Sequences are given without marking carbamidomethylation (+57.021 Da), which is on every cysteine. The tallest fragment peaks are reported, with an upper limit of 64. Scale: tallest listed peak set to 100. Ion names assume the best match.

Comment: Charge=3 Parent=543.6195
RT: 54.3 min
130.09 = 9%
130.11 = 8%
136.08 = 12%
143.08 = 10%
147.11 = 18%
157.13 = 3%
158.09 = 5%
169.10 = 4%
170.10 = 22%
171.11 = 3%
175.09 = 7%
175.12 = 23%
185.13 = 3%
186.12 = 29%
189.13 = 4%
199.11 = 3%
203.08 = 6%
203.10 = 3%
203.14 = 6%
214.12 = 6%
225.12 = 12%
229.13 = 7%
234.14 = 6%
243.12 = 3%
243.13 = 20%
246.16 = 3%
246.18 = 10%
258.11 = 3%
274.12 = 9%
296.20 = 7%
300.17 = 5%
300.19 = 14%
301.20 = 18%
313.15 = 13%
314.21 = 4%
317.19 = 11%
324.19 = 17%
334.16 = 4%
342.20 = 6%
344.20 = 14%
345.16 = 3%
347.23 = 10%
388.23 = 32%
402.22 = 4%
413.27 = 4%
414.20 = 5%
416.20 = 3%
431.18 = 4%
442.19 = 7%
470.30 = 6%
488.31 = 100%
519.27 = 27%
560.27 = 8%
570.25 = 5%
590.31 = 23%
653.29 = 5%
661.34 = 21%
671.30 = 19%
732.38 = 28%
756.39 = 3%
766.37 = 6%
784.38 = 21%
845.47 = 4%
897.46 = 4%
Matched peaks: 175.12 -> y1 +R, 246.16 -> y2 +A, 317.19 -> y3 +A, 388.23 -> y4 +A, 519.27 -> y5 +M, 590.31 -> y6 +A, 661.34 -> y7 +A, 732.38 -> y8 +A, 845.47 -> y9 +L, 199.11 -> b2 +TP, 414.20 -> b4 +SQ, 671.30 -> b6 +EQ, 784.38 -> b7 +L, 897.46 -> b8 +L, 158.09 -> y1-NH3, 229.13 -> y2-NH3, 300.17 -> y3-NH3, 653.29 -> b6-H2O, 766.37 -> b7-H2O, 171.11 -> a2, 756.39 -> a7, 214.12 -> int AAA, 274.12 -> int AAM, 313.15 -> int PSQ, 345.16 -> int AAAM, 442.19 -> int PSQE, 570.25 -> int PSQEQ
Match: TPSQEQLLAAAMAAAR
Posterior probability: 0.99
Mods: none | Calculated monoisotopic mass: 1627.8352 Da | Bond coverage: 12 of 15 | Protein: Adipocyte enhancer-binding protein 1 (AEBP1, F7C2Y5) | Residues: 784-799 | Taxon: Equus caballus

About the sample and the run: The specimen is from Equus caballus. Experimental condition: material: synovial fluid; health: osteoarthritis; extract: ProteoMiner low-abundance protein enrichment, on-bead tryptic digest. Digestion: trypsin. Recorded on Q Exactive.